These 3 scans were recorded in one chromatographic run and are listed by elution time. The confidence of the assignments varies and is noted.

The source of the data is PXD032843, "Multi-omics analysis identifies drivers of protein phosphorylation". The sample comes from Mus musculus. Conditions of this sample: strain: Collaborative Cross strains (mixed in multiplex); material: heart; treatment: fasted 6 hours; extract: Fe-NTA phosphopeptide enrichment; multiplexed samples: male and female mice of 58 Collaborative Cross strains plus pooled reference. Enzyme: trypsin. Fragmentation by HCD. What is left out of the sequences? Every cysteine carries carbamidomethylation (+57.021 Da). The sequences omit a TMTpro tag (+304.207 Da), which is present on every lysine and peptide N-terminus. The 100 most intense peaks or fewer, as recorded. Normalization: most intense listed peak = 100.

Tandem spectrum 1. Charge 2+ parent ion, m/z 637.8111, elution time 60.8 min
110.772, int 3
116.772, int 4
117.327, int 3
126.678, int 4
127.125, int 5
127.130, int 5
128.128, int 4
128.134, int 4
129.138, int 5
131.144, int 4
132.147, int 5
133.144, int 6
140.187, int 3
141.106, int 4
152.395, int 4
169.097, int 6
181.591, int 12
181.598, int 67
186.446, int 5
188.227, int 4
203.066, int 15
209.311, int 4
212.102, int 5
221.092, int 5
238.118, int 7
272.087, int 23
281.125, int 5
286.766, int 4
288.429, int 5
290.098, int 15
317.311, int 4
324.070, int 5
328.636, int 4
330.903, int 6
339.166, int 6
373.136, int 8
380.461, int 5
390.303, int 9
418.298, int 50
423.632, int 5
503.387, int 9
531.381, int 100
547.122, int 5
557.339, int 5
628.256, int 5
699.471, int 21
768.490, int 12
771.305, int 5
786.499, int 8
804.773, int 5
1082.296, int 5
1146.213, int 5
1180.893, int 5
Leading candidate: LIPASTSS(ph)D
Assignment confidence: possible, 55%
Alternative assignments: LIPASTS(ph)SD - unlikely, 35%; LIPAST(ph)SSD - unlikely, 5%
The fragments leave the site open.
Annotation, taking the likeliest candidate: 127.125 reporter ion; 127.130 reporter ion; 128.128 reporter ion; 128.134 reporter ion; 129.138 reporter ion; 131.144 reporter ion; 132.147 reporter ion; 133.144 reporter ion; 169.097 int. PA; 203.066 y_2-98; 290.098 y_3-98; 390.303 a_1; 418.298 b_1; 503.387 a_2; 531.381 b_2; 699.471 b_4; 768.490 b_5-18; 786.499 b_5

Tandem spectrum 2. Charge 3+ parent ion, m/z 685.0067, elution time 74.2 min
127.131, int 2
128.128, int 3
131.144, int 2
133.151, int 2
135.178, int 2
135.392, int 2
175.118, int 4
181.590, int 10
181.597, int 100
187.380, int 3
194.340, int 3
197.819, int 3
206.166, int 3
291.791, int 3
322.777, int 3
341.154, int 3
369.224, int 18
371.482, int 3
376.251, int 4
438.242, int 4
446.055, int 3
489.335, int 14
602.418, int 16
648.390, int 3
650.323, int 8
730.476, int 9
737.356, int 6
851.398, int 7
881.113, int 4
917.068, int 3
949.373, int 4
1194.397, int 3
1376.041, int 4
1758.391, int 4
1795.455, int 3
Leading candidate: ALIQTCLNSPDS(ph)PPR
Assignment confidence: probable, 95%
Order not shown by the fragments: T5-L7, N8-S12
Annotation: 127.131 reporter ion; 128.128 reporter ion; 131.144 reporter ion; 133.151 reporter ion; 175.118 y_1; 369.224 y_3; 376.251 b_1; 438.242 y_4-98; 489.335 b_2; 602.418 b_3; 650.323 y_6-98; 730.476 b_4; 737.356 y_7-98; 851.398 y_8-98; 949.373 y_8

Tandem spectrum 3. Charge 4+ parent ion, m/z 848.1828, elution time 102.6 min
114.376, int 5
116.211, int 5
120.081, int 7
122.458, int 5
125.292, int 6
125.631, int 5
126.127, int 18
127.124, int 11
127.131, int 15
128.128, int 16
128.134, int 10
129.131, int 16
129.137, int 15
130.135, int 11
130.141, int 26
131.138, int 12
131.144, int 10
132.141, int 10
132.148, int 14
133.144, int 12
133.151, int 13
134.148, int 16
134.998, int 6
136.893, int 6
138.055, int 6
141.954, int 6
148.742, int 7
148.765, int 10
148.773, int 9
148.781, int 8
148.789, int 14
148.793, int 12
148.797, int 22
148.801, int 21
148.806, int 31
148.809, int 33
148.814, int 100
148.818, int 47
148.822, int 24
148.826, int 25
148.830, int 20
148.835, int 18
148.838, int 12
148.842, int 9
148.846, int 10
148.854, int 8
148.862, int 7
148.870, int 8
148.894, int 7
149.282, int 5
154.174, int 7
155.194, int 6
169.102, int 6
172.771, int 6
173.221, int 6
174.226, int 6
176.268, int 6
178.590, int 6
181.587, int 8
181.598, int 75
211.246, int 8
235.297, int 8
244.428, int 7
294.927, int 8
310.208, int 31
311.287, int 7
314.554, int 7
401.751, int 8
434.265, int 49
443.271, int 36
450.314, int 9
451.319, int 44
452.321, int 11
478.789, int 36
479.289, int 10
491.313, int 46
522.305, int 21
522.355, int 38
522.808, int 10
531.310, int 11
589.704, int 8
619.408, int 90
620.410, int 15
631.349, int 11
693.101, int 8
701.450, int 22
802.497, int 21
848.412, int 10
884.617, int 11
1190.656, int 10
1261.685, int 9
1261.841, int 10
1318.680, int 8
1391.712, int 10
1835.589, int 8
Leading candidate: SVPLTTASEAVEVTLS(ph)DSGGQEDLPAK
Assignment confidence: unlikely, 30%
Alternative assignments: SVPLTTASEAVEVTLSDS(ph)GGQEDLPAK - unlikely, 25%; SVPLTTASEAVEVT(ph)LSDSGGQEDLPAK - unlikely, 20%; SVPLTT(ph)ASEAVEVTLSDSGGQEDLPAK - unlikely, 15%
The fragments leave the site open.
Annotation, taking the likeliest candidate: 126.127 reporter ion; 127.124 reporter ion; 127.131 reporter ion; 128.128 reporter ion; 128.134 reporter ion; 129.131 reporter ion; 129.137 reporter ion; 130.135 reporter ion; 130.141 reporter ion; 131.138 reporter ion; 131.144 reporter ion; 132.141 reporter ion; 132.148 reporter ion; 133.144 reporter ion; 133.151 reporter ion; 134.148 reporter ion; 310.208 y_3^2; 451.319 y_1; 452.321 y_1 13C; 491.313 b_2; 522.355 y_2; 619.408 y_3; 620.410 y_3 13C; 701.450 b_4; 802.497 b_5; 1190.656 b_9; 1261.685 b_10